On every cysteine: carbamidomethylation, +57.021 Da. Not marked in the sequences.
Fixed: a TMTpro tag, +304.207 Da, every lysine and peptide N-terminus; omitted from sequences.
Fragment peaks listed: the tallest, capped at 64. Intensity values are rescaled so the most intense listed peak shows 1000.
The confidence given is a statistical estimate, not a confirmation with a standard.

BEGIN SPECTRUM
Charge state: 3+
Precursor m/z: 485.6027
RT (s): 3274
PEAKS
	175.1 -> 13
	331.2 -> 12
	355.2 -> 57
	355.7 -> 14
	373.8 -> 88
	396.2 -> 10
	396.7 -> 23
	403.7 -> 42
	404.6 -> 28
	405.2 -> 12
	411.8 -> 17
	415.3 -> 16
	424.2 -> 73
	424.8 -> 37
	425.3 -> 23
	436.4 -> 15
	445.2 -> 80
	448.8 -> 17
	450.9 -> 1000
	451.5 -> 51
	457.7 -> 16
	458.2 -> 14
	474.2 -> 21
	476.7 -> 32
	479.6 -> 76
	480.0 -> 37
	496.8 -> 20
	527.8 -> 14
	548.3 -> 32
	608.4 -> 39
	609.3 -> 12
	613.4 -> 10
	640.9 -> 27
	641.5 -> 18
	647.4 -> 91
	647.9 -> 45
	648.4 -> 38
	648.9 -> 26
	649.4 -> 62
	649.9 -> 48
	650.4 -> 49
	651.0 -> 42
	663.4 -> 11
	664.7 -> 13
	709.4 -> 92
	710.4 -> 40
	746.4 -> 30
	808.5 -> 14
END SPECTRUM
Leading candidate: AGDVVTYNGVR
Probability: 0.99
Modifications: only the fixed ones
Share of listed intensity explained: 26%
Cleavages seen: 6 of 10
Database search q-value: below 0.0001
Protein match: Bifunctional protein (KY5_1314c, A0A291Q3Z8)
Location: 1028-1038
Taxon: Streptomyces formicae
What each peak is: y6++ at 355.2; b5++ at 373.8; b6++ at 424.2; y4 at 445.2; b3 at 548.3; y5 at 608.4; y5 isotope at 609.3; b10++ at 640.9; b4 at 647.4; y6 at 709.4; y6 isotope at 710.4; b5 at 746.4; y7 at 808.5

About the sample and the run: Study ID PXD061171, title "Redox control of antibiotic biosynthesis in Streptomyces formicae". organism=Streptomyces formicae. The digestion used trypsin. Spectra were recorded on Orbitrap Eclipse using CID fragmentation. Fragments were measured at unit resolution, so match them within 0.5 m/z.